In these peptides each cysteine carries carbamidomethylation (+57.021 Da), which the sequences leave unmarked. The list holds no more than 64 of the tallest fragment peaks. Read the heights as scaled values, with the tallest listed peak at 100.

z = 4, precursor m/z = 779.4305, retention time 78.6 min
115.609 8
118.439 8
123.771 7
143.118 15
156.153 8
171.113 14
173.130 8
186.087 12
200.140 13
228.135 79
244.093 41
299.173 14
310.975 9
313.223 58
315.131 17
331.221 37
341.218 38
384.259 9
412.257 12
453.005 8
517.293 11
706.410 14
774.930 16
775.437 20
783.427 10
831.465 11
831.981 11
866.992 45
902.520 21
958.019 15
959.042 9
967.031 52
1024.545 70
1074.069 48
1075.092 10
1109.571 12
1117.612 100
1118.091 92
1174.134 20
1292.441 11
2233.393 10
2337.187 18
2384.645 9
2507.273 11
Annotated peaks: y2 +RR at 331.22; y13++ at 706.41; y14++ +H at 774.93; y15++ +L at 831.47; y16++ +A at 866.99; y17++ +A at 902.52; y18++ +E at 967.03; y19++ +D at 1024.55; y20++ +V at 1074.07; y21++ +S at 1117.61; y22++ +L at 1174.13; b2 +IG at 171.11; b3 +G at 228.14; b4 +I at 341.22; y18-H2O++ at 958.02; a2 at 143.12; a3 at 200.14; a4 at 313.22; int AN at 186.09; int NE at 244.09; int LAN at 299.17; int ANE at 315.13; int ILAN at 412.26; y14++ 13C at 775.44
Candidates, best first: {"IGGILANELSVDEAALHAAVIAINEAIDRR": "strong"}
Modified residues: none
Theoretical neutral mass: 3113.6833 Da
Intensity explained: 74%
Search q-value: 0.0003
Organism: Homo sapiens

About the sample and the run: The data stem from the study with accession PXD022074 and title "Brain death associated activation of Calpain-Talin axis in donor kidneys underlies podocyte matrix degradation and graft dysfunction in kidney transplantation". Source organism: Homo sapiens. Recorded for this sample: run type: fraction series; material: kidney cortex biopsy, pooled; fraction: gel slice 05. Cleaved with trypsin. The data come from Q Exactive HF.